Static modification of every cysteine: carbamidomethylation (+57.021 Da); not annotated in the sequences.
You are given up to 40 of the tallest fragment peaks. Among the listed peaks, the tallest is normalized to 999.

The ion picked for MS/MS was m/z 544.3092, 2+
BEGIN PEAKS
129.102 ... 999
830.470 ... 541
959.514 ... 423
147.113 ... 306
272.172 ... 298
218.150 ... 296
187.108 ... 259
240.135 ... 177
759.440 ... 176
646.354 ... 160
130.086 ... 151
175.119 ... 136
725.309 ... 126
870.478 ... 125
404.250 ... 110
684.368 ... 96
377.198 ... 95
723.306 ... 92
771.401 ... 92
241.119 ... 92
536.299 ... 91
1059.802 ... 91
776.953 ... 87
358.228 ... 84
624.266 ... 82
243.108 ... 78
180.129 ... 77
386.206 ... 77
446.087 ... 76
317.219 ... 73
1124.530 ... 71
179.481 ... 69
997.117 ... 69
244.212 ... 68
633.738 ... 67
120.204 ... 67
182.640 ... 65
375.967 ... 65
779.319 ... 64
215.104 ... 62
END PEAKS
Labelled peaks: y(1) +K = 147.113 | y(2) +A = 218.150 | y(3) +V = 317.219 | y(4) +S = 404.250 | y(6) +NQ = 646.354 | y(7) +L = 759.440 | y(8) +A = 830.470 | y(9) +E = 959.514 | b(6) = 684.368 | b(7) +S = 771.401 | b(7)^2+ = 386.206 | b(8) +V = 870.478 | y(1)-H2O = 129.102 | y(1)-NH3 = 130.086 | b(2)-H2O = 240.135 | b(2)-NH3 = 241.119 | b(7)-H2O^2+ = 377.198 | int. SV = 187.108 | int. NQ = 243.108
Peptide: KEALNQSVAK
Reliability: very high
Alternatives: nothing close
Mods: none
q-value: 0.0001
Neutral mass: 1086.604 Da

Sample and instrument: This one is from Entamoeba histolytica HM-1:IMSS. Sample conditions: strain: HM-1:IMSS; material: trophozoites; genotype: empty vector (pEhEx-HA mock); treatment: DSP crosslinking; medium: BIS medium; extract: anti-HA co-immunoprecipitation eluate. Digestion was done with trypsin. The instrument used was Orbitrap Fusion Lumos.